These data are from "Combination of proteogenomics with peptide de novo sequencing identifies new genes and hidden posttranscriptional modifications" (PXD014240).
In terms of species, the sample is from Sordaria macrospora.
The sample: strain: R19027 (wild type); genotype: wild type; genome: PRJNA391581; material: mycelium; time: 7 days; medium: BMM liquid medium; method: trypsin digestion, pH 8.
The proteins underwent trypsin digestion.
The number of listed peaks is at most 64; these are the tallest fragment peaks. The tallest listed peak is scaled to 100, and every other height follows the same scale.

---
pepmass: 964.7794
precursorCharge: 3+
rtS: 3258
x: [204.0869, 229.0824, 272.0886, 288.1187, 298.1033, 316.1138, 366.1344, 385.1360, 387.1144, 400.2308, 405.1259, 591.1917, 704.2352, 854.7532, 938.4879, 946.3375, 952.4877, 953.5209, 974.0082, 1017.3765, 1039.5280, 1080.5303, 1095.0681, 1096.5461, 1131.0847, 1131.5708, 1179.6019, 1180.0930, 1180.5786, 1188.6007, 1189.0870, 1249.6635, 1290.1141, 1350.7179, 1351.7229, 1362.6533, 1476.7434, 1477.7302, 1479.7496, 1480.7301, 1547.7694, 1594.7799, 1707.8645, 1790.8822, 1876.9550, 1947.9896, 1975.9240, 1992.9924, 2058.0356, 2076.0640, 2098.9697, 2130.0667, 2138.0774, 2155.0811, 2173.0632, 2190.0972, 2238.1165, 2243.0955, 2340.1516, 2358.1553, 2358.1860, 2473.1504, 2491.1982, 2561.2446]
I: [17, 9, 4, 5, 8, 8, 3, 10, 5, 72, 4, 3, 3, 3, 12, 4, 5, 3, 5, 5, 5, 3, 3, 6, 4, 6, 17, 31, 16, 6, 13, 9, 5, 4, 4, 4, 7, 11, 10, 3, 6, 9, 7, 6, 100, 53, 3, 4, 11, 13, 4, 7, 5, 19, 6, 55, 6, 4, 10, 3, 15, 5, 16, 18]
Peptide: [+43.0058]-ADSSDNANQAPAIDETPISPSRPDPQR
P(correct): 0.30
Could also be: other (prob. 0.70)
Measured neutral mass: 2891.316 Da
Interpreted peaks: 400.23 = y3+, 938.49 = y17++, 2058.04 = y19-NH3+, 1479.75 = y13+, 1594.78 = y14+, 1249.66 = y11+, 1707.86 = y15+, 952.49 = y8+, 1039.53 = y9+, 1017.38 = b10+, 974.01 = y18++, 1351.72 = y12+ 13C, 405.13 = int. DSSD, 2243.10 = y21-NH3+, 946.34 = b9+, 1350.72 = y12+, 1095.07 = y20++, 704.24 = b7+